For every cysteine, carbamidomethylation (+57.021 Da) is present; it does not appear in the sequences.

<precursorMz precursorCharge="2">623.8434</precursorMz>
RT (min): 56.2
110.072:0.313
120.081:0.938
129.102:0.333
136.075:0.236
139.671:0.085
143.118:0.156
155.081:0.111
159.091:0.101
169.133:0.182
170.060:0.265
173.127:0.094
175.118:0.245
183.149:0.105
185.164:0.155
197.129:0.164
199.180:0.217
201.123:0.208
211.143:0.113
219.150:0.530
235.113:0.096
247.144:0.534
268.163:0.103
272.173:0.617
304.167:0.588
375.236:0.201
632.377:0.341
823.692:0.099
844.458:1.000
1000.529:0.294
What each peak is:
175.118,y1 +R
632.377,y6
844.458,y8 +PD
1000.529,y10 +GV
247.144,b2 +FV
304.167,b3 +G
219.150,a2
169.133,internal VP-CO
173.127,internal LS-CO
197.129,internal VP
201.123,internal LS
120.081,imm. F
Proposed peptide: FVGVPDLSSLGR
ID confidence: 90%
Mods: none
Chemical formula: C56H91N15O17
Calculated monoisotopic mass: 1245.6717 Da
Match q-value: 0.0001
Measured neutral mass: 1245.672 Da
Order not shown by the fragments: F1-V2, P5-D6, L7-G11

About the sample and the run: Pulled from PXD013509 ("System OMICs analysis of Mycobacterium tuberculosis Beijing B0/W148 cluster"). Sample from Mycobacterium tuberculosis. Proteogenomic and multi-omics characterisation of Mycobacterium tuberculosis strain RUS_B0, a representative of the Beijing B0/W148 cluster, compared with reference strain H37Rv. Label-free proteomics of cultured cells was combined with genome and RNA-seq data to find expression differences, correct gene start sites and identify new genes; the H37Rv proteome came from a separate dataset. Experimental condition: material: cells; medium: Middlebrook 7H9 with OADC; extract: whole-cell lysate, in-gel trypsin digest. Cleavage enzyme: trypsin. Note that the instrument was Q Exactive.